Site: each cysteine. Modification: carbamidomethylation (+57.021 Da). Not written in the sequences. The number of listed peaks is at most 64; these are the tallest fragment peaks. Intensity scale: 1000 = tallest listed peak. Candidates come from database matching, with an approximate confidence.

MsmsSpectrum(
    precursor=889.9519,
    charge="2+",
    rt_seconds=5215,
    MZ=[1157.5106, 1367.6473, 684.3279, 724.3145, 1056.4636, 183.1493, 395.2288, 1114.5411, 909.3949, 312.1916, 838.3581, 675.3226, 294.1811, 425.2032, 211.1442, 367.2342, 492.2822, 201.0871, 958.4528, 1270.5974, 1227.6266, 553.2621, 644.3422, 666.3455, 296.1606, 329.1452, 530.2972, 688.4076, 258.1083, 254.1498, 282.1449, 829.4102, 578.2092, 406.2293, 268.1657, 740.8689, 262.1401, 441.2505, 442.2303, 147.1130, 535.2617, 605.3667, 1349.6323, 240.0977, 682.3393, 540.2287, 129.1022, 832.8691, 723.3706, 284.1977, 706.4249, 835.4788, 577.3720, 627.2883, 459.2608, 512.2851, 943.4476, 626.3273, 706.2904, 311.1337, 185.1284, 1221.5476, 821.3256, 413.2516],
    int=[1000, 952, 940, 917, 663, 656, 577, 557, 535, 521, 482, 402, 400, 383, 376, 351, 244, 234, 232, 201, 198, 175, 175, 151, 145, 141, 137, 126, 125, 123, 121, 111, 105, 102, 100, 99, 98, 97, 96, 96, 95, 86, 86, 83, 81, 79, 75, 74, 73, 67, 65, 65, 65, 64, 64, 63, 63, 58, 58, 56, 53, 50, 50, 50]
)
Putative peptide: QGILPLTFANPSDYDK
Match probability: 0.99
Molecular formula: C81H123N19O26
Calculated monoisotopic mass: 1777.8887 Da
Error: +0.3 ppm
Bond coverage: 12 of 15
Protein match: Aconitate hydratase, mitochondrial (PSYICH_LOCUS15597, A0A9P0GMS2)
Position in protein: 708-723
Order not fixed by the main ion series: Q1-I3, P11-S12
Interpreted peaks: 1157.5106 y10+, 1367.6473 y12+, 684.3279 y12++, 724.3145 y6+, 1056.4636 y9+, 183.1493 int LP-CO, 395.2288 b4-NH3+, 909.3949 y8+, 312.1916 int PLT, 838.3581 y7+, 675.3226 y12-H2O++, 294.1811 int PLT-H2O, 425.2032 y3+, 211.1442 int LP, 492.2822 b5-NH3+, 1270.5974 y11+, 644.3422 int PLTFAN, 530.2972 int PLTFA, 282.1449 b3-NH3+, 578.2092 int PSDYD, 740.8689 y13++, 262.1401 y2+, 147.1130 y1+, 605.3667 b6-NH3+, 1349.6323 y12-H2O+, 540.2287 y4+, 129.1022 y1-H2O+, 284.1977 int GIL, 627.2883 y11-NH3++, 459.2608 int PLTF, 821.3256 y7-NH3+

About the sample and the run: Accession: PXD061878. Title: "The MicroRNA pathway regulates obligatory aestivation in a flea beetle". The sample was sourced from Psylliodes chrysocephalus. Sample conditions: material: whole body, adult females (pool of 4). The sample was digested using trypsin. Measured on Q Exactive (HCD).